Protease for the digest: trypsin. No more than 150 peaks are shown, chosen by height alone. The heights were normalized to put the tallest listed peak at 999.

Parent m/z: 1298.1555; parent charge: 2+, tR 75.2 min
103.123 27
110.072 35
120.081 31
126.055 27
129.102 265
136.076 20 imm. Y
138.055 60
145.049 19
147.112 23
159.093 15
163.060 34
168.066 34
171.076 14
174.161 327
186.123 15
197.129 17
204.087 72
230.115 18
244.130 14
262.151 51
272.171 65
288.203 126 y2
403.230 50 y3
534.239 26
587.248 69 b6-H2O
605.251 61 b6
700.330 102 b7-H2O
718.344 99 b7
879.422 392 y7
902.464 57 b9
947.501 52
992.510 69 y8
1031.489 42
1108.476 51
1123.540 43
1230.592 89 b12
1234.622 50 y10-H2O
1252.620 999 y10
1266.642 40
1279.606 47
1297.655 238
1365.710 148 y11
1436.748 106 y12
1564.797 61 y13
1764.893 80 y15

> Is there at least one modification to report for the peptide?
Modifications to report: none.

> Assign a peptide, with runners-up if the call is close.
TMAETALIAEQAIPYIPTYDDLR
Est. probability: 99%

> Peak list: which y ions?
y2, y3, y7, y8, y10, y11, y12, y13 and y15.

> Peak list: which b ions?
b6, b7, b9 and b12.